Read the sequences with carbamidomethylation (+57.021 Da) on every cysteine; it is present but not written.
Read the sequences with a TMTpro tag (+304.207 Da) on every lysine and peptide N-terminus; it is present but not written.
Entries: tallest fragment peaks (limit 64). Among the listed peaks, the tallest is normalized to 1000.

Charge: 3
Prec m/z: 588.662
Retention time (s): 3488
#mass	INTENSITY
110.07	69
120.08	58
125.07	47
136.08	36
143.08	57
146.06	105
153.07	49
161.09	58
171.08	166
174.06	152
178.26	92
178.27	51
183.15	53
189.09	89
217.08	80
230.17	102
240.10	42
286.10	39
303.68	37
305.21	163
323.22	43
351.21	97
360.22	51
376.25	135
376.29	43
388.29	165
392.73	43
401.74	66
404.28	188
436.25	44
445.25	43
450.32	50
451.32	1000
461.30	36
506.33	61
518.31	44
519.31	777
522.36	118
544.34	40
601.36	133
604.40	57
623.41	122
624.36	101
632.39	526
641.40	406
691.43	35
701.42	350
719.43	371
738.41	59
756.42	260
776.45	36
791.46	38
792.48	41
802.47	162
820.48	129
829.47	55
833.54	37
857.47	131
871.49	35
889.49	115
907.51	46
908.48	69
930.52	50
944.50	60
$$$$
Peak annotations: 161.09 internal-ST-CO; 171.08 internal-ST-H2O; 189.09 internal-ST; 217.08 internal-TD; 305.21 cleaved tag; 376.29 a1; 404.28 b1; 451.32 y1; 519.31 b2; 604.40 a3; 624.36 y2-NH3; 632.39 b3; 641.40 y2; 691.43 a4; 701.42 b4-H2O; 719.43 b4; 738.41 y3-H2O; 756.42 y3; 792.48 a5; 802.47 b5-H2O; 820.48 b5; 857.47 y4; 889.49 b6-H2O; 907.51 b6; 944.50 y5
ID: VDLSTSTDW[Trp->Kynurenin]K
Est. probability: 90%
Other possibilities: none
Chemical formula: C65[13C]14H128N14[15N]4O26; Backbone bonds with an ion: 9 of 9; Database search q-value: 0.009; Protein: ADP-ribose glycohydrolase MACROD1 (Macrod1, Q922B1); Protein positions: 85-94; Neutral mass: 1762.964 Da

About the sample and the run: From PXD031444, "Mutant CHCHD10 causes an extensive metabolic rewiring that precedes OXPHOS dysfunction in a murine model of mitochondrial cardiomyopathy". The sample under study is from Mus musculus. The sample: material: heart. The proteins underwent trypsin digestion. Instrument: Orbitrap Fusion Lumos (fragmentation by HCD).